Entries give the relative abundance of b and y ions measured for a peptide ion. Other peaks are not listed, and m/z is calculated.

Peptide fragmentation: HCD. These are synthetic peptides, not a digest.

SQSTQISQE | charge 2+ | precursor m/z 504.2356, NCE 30
148.0604 400 y1+
216.0979 999 b2+
276.1190 210 y2+
303.1299 120 b3+
363.1510 280 y3+
476.2351 60 y4+
532.2361 290 b5+
645.3203 140 b6+

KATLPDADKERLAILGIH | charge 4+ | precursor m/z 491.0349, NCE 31
156.0768 948 y1+
200.1394 38 b2+
256.1656 13 b5++
269.1608 64 y2+
301.1870 38 b3+
326.1823 128 y3+
383.9083 102 y10+++
414.2711 282 b4+
422.2506 77 y11+++
439.2664 166 y4+
445.9296 512 y12+++
446.7900 38 y8++
470.5964 38 b13+++
484.2719 26 y13+++
508.2911 13 b14+++
511.3113 166 y9++
516.6229 999 y14+++
552.3504 51 y5+
554.3176 166 y15+++
575.3588 218 y10++
588.0001 115 y16+++
611.6791 243 y17+++
623.3875 26 y6+
626.3508 230 b6+
632.8723 218 y11++
668.3908 218 y12++
697.3879 115 b7+
705.3910 77 b13++
725.9042 243 y13++
761.9330 51 b14++
774.4307 768 y14++
812.4149 51 b8+
830.9727 51 y15++
846.9858 205 b16++

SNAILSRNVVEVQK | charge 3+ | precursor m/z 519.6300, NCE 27
147.1128 80 y1+
202.0822 290 b2+
273.1194 200 b3+
275.1714 40 y2+
374.2398 40 y3+
386.2034 30 b4+
486.2853 20 y8++
499.2875 10 b5+
503.2824 60 y4+
529.8013 190 y9++
586.3433 999 y10++
602.3508 80 y5+
642.8853 490 y11++
678.4039 679 y12++
735.4254 50 y13++
815.4622 20 y7+
856.4636 20 b8+

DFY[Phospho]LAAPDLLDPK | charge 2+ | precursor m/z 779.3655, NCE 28
147.1128 50 y1+
244.1656 340 y2+
263.1026 220 b2+
359.1925 100 y3+
506.1323 979 b3+
619.2164 260 b4+
690.2535 340 b5+
761.2906 70 b6+
797.4404 999 y7+
868.4775 639 y8+
939.5146 659 y9+
1295.6283 180 y11+

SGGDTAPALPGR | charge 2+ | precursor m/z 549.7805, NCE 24
145.0608 20 b2+
202.0822 20 b3+
305.6872 40 y6++
317.1092 130 b4+
329.1932 240 y3+
418.1569 60 b5+
442.2773 30 y4+
489.1940 240 b6+
513.3143 20 y5+
610.3671 999 y6+
657.2839 20 b8+
681.4042 160 y7+
770.3679 60 b9+
782.4519 90 y8+
897.4789 10 y9+
954.5003 10 y10+